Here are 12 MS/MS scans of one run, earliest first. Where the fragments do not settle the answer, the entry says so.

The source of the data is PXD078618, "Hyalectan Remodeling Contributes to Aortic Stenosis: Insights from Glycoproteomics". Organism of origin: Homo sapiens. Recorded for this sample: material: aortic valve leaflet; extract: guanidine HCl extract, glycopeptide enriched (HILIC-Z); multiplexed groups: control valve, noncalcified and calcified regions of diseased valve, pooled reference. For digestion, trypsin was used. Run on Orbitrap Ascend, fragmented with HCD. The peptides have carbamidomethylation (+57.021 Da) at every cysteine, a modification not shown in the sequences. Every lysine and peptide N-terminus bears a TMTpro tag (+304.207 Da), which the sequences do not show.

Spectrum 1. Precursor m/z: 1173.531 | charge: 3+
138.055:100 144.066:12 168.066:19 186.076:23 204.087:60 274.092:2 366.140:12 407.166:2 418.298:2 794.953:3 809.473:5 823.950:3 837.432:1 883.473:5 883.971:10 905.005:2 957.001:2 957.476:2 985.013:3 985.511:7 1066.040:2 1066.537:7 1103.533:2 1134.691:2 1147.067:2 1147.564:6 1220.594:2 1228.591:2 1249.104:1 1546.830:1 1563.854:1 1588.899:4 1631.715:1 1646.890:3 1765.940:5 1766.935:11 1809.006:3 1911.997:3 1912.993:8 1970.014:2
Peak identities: 418.298 is b1+, 809.473 is b4+, 138.055 is oxonium HexNAc fragment, 144.066 is oxonium HexNAc fragment, 168.066 is oxonium HexNAc-2H2O, 186.076 is oxonium HexNAc-H2O, 204.087 is oxonium HexNAc, 366.140 is oxonium HexHexNAc, 883.473 is Y1++, 985.013 is Y2++, 1066.040 is Y3++, 1147.067 is Y4++, 1765.940 is Y1+, 1911.997 is Y1+Fuc+
Call: LYLDHNNLTR, glycosylated (about 1956 Da of glycan, composition uncertain) [90%]

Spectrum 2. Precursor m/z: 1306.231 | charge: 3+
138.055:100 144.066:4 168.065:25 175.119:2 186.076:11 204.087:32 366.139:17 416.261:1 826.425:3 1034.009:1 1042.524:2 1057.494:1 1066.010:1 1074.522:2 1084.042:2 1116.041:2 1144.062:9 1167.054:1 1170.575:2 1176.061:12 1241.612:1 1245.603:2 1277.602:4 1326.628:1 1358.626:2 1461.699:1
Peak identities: 175.119 is y1+, 416.261 is y3+, 826.425 is b5+, 1057.494 is b7+, 1170.575 is b8+, 1241.612 is b9+, 1074.522 is y9-NH3+, 138.055 is oxonium HexNAc fragment, 144.066 is oxonium HexNAc fragment, 168.065 is oxonium HexNAc-2H2O, 186.076 is oxonium HexNAc-H2O, 204.087 is oxonium HexNAc, 366.139 is oxonium HexHexNAc, 1176.061 is Y1++, 1277.602 is Y2++, 1358.626 is Y3++
Call: GTFTDCALANM(ox)TEQIR plus an N-glycan near 1769 Da; its composition is open [90%]

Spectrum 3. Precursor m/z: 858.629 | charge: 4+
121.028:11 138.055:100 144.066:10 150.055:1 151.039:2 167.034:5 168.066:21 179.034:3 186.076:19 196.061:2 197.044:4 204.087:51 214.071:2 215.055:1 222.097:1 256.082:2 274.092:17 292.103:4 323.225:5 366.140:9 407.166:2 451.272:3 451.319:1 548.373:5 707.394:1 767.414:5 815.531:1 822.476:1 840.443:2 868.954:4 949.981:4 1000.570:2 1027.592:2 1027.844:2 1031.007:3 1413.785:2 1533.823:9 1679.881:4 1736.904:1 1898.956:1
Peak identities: none made
Call: none found

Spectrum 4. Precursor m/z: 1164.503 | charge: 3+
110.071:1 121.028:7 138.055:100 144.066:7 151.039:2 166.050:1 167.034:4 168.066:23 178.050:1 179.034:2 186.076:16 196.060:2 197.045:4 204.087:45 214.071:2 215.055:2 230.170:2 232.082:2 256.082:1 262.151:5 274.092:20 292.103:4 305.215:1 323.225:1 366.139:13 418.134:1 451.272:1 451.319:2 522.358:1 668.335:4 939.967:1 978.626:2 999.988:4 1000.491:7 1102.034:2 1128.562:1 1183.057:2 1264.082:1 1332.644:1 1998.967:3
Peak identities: none made
Call: unknown

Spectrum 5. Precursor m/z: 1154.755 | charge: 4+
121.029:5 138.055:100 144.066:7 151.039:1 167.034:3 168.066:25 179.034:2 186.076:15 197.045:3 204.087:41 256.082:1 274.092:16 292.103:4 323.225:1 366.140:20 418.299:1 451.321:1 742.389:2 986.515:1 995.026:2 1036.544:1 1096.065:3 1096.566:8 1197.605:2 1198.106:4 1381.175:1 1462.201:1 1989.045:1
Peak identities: none made
Call: no peptide assigned

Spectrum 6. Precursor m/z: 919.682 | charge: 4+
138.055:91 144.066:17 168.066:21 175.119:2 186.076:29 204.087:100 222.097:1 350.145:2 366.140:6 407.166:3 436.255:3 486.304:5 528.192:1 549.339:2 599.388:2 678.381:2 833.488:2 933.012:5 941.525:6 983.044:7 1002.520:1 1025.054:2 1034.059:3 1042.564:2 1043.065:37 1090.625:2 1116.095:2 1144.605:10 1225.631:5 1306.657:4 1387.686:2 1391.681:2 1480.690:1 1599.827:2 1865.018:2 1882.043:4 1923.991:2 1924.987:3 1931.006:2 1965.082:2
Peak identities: 175.119 is y1+, 486.304 is y4+, 599.388 is y5+, 833.488 is y7+, 1090.625 is y10+, 436.255 is b1+, 549.339 is b2+, 678.381 is b3+, 138.055 is oxonium HexNAc fragment, 144.066 is oxonium HexNAc fragment, 168.066 is oxonium HexNAc-2H2O, 186.076 is oxonium HexNAc-H2O, 204.087 is oxonium HexNAc, 366.140 is oxonium HexHexNAc, 528.192 is oxonium Hex2HexNAc, 941.525 is Y0++, 1043.065 is Y1++, 1116.095 is Y1+Fuc++, 1144.605 is Y2++, 1225.631 is Y3++, 1306.657 is Y4++, 1387.686 is Y5++, 1882.043 is Y0+
Call: MIENGSLSFLPTLR carrying about 1794 Da of N-glycan of unsettled composition [90%]

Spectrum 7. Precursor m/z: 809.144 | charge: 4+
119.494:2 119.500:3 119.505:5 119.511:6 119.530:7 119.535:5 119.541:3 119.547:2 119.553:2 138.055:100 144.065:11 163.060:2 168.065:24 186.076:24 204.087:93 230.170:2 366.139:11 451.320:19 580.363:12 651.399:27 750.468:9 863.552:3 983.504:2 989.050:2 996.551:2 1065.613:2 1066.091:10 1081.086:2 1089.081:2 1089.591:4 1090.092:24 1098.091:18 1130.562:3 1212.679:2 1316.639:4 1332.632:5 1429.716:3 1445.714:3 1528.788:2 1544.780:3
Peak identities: 451.320 is y1+, 580.363 is y2+, 651.399 is y3+, 750.468 is y4+, 863.552 is y5+, 1065.613 is y7+, 1212.679 is y8+, 138.055 is oxonium HexNAc fragment, 144.065 is oxonium HexNAc fragment, 168.065 is oxonium HexNAc-2H2O, 186.076 is oxonium HexNAc-H2O, 204.087 is oxonium HexNAc, 366.139 is oxonium HexHexNAc, 996.551 is Y0++, 1098.091 is Y1++
Call: NM(ox)TLFSDLVAEK with an N-glycan of about 1241 Da, composition not settled [90%]

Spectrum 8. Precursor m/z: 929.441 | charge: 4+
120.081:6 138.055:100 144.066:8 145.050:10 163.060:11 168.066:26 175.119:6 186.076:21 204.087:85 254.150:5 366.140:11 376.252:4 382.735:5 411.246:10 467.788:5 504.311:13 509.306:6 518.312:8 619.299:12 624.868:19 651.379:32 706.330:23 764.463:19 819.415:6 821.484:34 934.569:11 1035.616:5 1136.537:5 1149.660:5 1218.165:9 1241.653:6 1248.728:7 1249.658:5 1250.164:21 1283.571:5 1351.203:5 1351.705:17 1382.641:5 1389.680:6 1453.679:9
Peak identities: 175.119 is y1+, 619.299 is y5+, 706.330 is y6+, 819.415 is y7+, 376.252 is b1+, 504.311 is b3+, 651.379 is b4+, 764.463 is b5+, 821.484 is b6+, 934.569 is b7+, 1035.616 is b8+, 1149.660 is b9+, 1248.728 is b10+, 138.055 is oxonium HexNAc fragment, 144.066 is oxonium HexNAc fragment, 168.066 is oxonium HexNAc-2H2O, 186.076 is oxonium HexNAc-H2O, 204.087 is oxonium HexNAc, 366.140 is oxonium HexHexNAc, 1249.658 is Y0++, 1351.203 is Y1++, 120.081 is Imm-F
Call: AGAFLGLTNVAVM(ox)N(HexNAc2Hex5)LSGNCLR [90%]
PTMs: oxidation on M13 and an N-glycan of composition HexNAc2Hex5 on N14
Molecular formula: C147[13C]7H257N31[15N]2O67S2
Bond coverage: 13 of 20
Organism: Homo sapiens
Order not shown by the fragments: G2-A3, A11-N14, G17-L20

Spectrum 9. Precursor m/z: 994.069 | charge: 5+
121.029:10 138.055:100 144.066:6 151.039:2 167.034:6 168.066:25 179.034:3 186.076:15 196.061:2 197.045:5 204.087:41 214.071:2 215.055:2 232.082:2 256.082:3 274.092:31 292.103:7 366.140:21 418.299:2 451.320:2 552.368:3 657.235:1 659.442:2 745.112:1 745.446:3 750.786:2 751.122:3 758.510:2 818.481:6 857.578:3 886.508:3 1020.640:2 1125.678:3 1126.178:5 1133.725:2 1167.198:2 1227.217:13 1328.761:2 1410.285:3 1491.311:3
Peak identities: 451.320 is y1+, 552.368 is y2+, 418.299 is b1+, 659.442 is b3+, 758.510 is b4+, 857.578 is b5+, 1020.640 is b6+, 1133.725 is b7+, 138.055 is oxonium HexNAc fragment, 144.066 is oxonium HexNAc fragment, 168.066 is oxonium HexNAc-2H2O, 186.076 is oxonium HexNAc-H2O, 204.087 is oxonium HexNAc, 274.092 is oxonium NeuAc-H2O, 292.103 is oxonium NeuAc, 366.140 is oxonium HexHexNAc, 657.235 is oxonium HexHexNAcNeuAc, 750.786 is Y0+++, 818.481 is Y1+++, 1125.678 is Y0++, 1227.217 is Y1++, 1328.761 is Y2++, 751.122 is Y0+++ iso1, 1126.178 is Y0++ iso1
Call: LLQVVYLHSNNITK carrying about 2716 Da of N-glycan of unsettled composition [90%]

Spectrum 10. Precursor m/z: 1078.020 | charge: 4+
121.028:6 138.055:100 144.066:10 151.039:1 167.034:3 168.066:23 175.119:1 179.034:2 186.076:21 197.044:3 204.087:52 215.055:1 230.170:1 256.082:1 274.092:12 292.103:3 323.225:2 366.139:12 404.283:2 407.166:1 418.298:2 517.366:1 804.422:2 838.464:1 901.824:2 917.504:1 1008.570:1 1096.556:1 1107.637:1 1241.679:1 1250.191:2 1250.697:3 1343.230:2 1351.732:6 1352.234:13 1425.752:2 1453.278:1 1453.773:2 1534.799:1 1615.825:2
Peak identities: 175.119 is y1+, 804.422 is y6+, 917.504 is y7+, 418.298 is b1+, 838.464 is b5+, 1008.570 is b7+, 1107.637 is b8+, 138.055 is oxonium HexNAc fragment, 144.066 is oxonium HexNAc fragment, 168.066 is oxonium HexNAc-2H2O, 186.076 is oxonium HexNAc-H2O, 204.087 is oxonium HexNAc, 366.139 is oxonium HexHexNAc, 1250.191 is Y0++, 1351.732 is Y1++, 1453.278 is Y2++, 1250.697 is Y0++ iso1, 1352.234 is Y1++ iso1, 1453.773 is Y2++ iso1
Call: LGSFEGLVNLTFIHLQHNR with an N-glycan of about 1810 Da, composition not settled [90%]

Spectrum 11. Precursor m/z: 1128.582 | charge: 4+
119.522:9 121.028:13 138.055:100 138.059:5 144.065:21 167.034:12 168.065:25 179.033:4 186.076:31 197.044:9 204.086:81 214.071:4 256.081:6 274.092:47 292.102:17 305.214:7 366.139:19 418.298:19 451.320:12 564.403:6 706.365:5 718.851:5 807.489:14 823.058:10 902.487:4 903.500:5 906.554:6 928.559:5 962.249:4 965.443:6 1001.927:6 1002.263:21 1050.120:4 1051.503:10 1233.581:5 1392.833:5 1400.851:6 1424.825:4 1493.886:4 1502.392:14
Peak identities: 451.320 is y1+, 564.403 is y2+, 807.489 is y4+, 906.554 is y5+, 418.298 is b1+, 138.055 is oxonium HexNAc fragment, 144.065 is oxonium HexNAc fragment, 168.065 is oxonium HexNAc-2H2O, 186.076 is oxonium HexNAc-H2O, 204.086 is oxonium HexNAc, 274.092 is oxonium NeuAc-H2O, 292.102 is oxonium NeuAc, 366.139 is oxonium HexHexNAc, 1001.927 is Y1+++, 1400.851 is Y0++, 1502.392 is Y1++, 305.214 is intact tag
Call: IFLKEVN(HexNAc3Hex5NeuAc1)DTLLVNELK [90%]
PTMs: an N-glycan of composition HexNAc3Hex5NeuAc1 on N7
Molecular formula: C176[13C]21H327N27[15N]6O83
Bond coverage: 5 of 15
Organism: Homo sapiens
Order not shown by the fragments: F2-L11, N13-E14

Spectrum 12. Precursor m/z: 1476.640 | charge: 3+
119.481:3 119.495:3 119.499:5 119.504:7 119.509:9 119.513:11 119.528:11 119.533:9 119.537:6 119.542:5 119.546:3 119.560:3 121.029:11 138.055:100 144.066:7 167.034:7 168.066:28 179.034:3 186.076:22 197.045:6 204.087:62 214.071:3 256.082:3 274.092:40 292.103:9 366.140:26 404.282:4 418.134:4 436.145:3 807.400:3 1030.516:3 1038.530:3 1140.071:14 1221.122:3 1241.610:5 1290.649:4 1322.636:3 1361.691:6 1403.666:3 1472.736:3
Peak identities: 404.282 is b1+, 807.400 is b4+, 1290.649 is b8+, 1361.691 is b9+, 138.055 is oxonium HexNAc fragment, 144.066 is oxonium HexNAc fragment, 168.066 is oxonium HexNAc-2H2O, 186.076 is oxonium HexNAc-H2O, 204.087 is oxonium HexNAc, 274.092 is oxonium NeuAc-H2O, 292.103 is oxonium NeuAc, 366.140 is oxonium HexHexNAc, 1038.530 is Y0++, 1140.071 is Y1++, 1241.610 is Y2++, 1322.636 is Y3++, 1403.666 is Y4++
Call: VCQDCPLLAPLNDTR carrying about 2352 Da of N-glycan of unsettled composition [90%]